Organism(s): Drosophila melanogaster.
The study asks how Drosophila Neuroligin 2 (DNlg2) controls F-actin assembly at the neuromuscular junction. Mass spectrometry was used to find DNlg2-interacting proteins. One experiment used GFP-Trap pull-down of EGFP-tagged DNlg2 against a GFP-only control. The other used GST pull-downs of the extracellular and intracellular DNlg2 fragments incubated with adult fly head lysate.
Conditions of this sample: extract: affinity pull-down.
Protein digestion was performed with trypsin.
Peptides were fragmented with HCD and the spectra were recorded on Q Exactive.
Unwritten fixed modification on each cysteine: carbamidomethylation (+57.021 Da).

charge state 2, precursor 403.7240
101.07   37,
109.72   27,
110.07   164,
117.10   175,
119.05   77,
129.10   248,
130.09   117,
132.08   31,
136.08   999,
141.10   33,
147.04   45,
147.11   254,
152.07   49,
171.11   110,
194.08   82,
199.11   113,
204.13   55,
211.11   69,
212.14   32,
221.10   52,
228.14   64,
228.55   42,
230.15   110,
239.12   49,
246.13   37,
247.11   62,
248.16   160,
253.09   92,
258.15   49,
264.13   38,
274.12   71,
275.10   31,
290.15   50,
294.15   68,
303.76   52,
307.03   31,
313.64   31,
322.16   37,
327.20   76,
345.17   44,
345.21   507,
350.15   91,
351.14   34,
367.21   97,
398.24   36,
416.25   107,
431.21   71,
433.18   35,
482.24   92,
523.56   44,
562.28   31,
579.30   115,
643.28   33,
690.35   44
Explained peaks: 147.11 [y1+ +K]; 248.16 [y2+ +T]; 345.21 [y3+ +P]; 416.25 [y4+ +A]; 228.14 [b2+ +VQ]; 129.10 [y1-H2O+]; 130.09 [y1-NH3+]; 230.15 [y2-H2O+]; 327.20 [y3-H2O+]; 398.24 [y4-H2O+]; 690.35 [y6-NH3+]; 211.11 [b2-NH3+]; 171.11 [internal PT-CO]; 199.11 [internal PT]; 101.07 [Imm-Q]; 136.08 [Imm-Y]
Likeliest peptide: VQYAPTK
Probability correct: 0.95
Competing matches: n/a
Chemical formula: C37H59N9O11; Calculated mass: 805.4334 Da; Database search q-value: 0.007; Species: Drosophila melanogaster; Order not fixed by the main ion series: V1-Q2